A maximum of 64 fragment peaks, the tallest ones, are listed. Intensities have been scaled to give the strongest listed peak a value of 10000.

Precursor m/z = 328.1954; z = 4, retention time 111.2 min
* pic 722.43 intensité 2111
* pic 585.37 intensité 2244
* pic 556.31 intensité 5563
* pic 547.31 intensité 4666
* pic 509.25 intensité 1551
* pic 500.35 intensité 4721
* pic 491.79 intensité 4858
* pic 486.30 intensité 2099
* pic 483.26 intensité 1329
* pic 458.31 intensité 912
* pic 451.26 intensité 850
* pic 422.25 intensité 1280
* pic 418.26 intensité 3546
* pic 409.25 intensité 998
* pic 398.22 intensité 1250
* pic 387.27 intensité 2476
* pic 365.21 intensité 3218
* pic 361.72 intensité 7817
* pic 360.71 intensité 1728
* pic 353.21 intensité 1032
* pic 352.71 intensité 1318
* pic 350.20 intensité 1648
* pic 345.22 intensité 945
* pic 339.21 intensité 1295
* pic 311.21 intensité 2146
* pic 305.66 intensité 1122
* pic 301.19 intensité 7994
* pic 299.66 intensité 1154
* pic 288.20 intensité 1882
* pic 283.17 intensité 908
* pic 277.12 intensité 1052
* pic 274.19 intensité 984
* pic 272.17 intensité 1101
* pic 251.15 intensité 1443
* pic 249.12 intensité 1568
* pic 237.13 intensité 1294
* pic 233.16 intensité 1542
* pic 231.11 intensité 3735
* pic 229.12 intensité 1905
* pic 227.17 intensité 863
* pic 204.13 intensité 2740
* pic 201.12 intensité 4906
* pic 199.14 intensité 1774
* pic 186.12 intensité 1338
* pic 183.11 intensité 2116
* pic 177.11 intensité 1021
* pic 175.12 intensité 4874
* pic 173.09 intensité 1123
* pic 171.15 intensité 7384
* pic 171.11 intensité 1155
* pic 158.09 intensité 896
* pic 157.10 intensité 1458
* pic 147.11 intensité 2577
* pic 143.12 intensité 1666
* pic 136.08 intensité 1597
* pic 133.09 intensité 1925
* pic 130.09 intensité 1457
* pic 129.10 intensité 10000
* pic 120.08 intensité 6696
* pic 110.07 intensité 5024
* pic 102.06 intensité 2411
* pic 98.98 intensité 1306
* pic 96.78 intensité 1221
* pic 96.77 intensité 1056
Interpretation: VVEFLHVK[Carbamidomethyl]PGK
Est. probability: 90%
Mods: carbamidomethylation on K8 | Molecular formula: C62H100N16O15 | Monoisotopic mass: 1308.7554 Da | Bond coverage: 9 of 10 | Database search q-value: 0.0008 | Neutral mass: 1308.752 Da | Residues the ladder does not order: none
Assigned peaks:
* 147.11 = y1
* 204.13 = y2
* 301.19 = y3
* 486.30 = y4
* 585.37 = y5
* 722.43 = y6
* 361.72 = y6²⁺
* 418.26 = y7²⁺
* 491.79 = y8²⁺
* 556.31 = y9²⁺
* 199.14 = b2
* 129.10 = y1-H2O
* 130.09 = y1-NH3
* 186.12 = y2-H2O
* 283.17 = y3-H2O
* 547.31 = y9-H2O²⁺
* 171.15 = a2
* 201.12 = internal VE-CO
* 229.12 = internal VE
* 237.13 = internal HV
* 249.12 = internal EF-CO
* 251.15 = internal LH
* 277.12 = internal EF
* 398.22 = internal FLH
* 422.25 = internal HVK[Carbamidomethyl]
* 102.06 = imm E
* 110.07 = imm H
* 120.08 = imm F

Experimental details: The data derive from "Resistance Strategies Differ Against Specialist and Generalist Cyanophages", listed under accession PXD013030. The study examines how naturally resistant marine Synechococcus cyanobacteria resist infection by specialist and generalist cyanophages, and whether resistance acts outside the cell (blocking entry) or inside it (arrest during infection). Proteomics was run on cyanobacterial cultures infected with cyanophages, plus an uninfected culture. The sample: organism: Synechococcus; treatment: cyanophage infection. Digestion of the proteins employed trypsin. Peptides were fragmented with HCD and the spectra were recorded on Q Exactive.